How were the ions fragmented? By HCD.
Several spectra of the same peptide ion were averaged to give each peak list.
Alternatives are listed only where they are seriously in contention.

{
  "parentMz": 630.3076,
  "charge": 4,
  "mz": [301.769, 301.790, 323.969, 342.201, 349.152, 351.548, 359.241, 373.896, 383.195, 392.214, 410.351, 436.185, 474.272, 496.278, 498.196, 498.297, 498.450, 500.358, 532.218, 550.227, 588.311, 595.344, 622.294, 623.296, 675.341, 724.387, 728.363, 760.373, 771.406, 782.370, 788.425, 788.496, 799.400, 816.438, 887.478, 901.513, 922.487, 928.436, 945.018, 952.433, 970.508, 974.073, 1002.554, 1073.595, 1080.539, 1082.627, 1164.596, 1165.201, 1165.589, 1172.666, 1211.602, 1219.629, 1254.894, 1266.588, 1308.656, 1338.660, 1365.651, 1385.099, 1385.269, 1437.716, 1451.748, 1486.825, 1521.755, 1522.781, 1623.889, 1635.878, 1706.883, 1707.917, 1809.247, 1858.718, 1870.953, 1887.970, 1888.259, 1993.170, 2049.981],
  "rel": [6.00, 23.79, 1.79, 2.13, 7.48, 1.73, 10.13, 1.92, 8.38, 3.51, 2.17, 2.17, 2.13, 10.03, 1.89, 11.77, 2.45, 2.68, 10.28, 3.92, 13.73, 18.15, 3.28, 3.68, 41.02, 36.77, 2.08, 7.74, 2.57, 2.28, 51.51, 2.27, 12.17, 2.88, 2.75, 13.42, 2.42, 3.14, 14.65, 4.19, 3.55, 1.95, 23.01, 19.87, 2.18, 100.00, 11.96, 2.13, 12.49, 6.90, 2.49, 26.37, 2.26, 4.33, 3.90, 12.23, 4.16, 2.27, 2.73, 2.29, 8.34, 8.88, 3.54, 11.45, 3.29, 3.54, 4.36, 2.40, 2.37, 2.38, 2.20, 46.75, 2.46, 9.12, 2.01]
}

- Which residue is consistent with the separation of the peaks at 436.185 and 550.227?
  The observed gap, 114.042, agrees with the residue mass of asparagine (N), 114.043.

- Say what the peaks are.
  {"359.241": "y3+ +ALR", "474.272": "y4+ +D", "588.311": "y5+ +N", "675.341": "y6+ +S", "788.425": "y7+ +L", "901.513": "y8+ +I", "1002.554": "y9+ +T", "1073.595": "y10+ +A", "1172.666": "y11+ +V", "349.152": "b3+ +ANY", "436.185": "b4+ +S", "550.227": "b5+ +N", "952.433": "b9+", "771.406": "y7-NH3+", "887.478": "y18-H3PO4++", "532.218": "b5-H2O+", "760.373": "b16-H3PO4++"}

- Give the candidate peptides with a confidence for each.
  {"ANYSNPPAHGAS[+79.9663]VVATILSNDALR": "highly likely"}